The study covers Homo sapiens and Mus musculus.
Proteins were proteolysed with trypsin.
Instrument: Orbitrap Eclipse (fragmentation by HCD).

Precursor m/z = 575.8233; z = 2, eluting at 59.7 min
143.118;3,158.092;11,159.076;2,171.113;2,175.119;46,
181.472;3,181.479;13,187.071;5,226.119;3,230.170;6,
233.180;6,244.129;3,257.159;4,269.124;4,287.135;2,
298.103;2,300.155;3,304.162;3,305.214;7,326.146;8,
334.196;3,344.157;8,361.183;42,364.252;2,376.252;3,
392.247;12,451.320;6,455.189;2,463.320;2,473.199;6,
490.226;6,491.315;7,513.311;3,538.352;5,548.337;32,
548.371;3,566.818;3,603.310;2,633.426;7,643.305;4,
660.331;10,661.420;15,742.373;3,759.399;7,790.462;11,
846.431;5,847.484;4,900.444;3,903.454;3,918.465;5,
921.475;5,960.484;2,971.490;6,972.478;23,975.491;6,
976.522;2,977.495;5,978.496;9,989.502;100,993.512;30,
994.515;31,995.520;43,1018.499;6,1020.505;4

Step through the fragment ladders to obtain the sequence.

Precursor: m/z 575.8233; charge: 2+; neutral mass: 1149.632 Da.

Stepping through the y ions from the C-terminus, beginning from water plus a proton (19.018):
y1 175.119: +156.101 = R
y2 304.162: +129.043 = E
y3 361.183: +57.021 = G
y4 490.226: +129.043 = E
y5 603.310: +113.084 = L/I
y6 660.331: +57.021 = G
y7 759.399: +99.068 = V
Last y ion to MH+: 391.24 = S with the terminal +304.21

b ions: N-terminus first, starting mass one proton (1.007):
b1 392.247: +391.240 = S with the terminal +304.21
b2 491.315: +99.068 = V
b3 548.337: +57.022 = G
b4 661.420: +113.083 = L/I
b5 790.462: +129.042 = E
b6 847.484: +57.022 = G
b7 976.522: +129.038 = E
Last b ion to MH+ minus water: 156.11 = R

The matched peptide is (tmtpro)-SVGIEGER, calculated mass 1149.631 Da. Caveat: nothing in these steps tells L from I.

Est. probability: 0.99
Peak assignments: [(158.092, "y1-NH3"), (175.119, "y1"), (287.135, "y2-NH3"), (300.155, "internal-GIE"), (304.162, "y2"), (305.214, "cleaved tag"), (344.157, "y3-NH3"), (361.183, "y3"), (364.252, "a1"), (392.247, "b1"), (463.320, "a2"), (473.199, "y4-NH3"), (490.226, "y4"), (491.315, "b2"), (548.337, "b3"), (566.818, "p-H2O(2+)"), (603.310, "y5"), (633.426, "a4"), (643.305, "y6-NH3"), (660.331, "y6"), (661.420, "b4"), (742.373, "y7-NH3"), (759.399, "y7"), (790.462, "b5"), (847.484, "b6"), (976.522, "b7")]